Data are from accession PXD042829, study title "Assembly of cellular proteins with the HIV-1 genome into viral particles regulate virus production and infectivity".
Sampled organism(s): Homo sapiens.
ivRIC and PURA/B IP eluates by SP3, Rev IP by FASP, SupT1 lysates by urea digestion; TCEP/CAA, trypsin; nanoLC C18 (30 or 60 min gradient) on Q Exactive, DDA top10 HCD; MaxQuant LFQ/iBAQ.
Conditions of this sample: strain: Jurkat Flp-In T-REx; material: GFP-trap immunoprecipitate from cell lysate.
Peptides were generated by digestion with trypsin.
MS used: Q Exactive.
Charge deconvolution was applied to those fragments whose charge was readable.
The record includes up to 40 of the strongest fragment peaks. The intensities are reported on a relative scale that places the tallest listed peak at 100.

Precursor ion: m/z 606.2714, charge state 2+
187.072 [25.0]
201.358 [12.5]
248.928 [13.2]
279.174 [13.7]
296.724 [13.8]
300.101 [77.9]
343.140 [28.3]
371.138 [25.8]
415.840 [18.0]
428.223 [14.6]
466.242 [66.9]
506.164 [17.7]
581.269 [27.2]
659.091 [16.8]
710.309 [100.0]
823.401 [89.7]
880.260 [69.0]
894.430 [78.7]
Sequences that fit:
  EGMALEDYQR	99%
Modified residues: none | Monoisotopic mass: 1210.5288 Da | Precursor error: -0.5 ppm | Backbone bonds with an ion: 6 of 9 | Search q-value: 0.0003 | Residues whose order the peaks leave open: E1-G2, Y8-R10
Peak identities:
187.072	b2
300.101	b3-18
371.138	b4-18
466.242	y3
581.269	y4
710.309	y5
823.401	y6
894.430	y7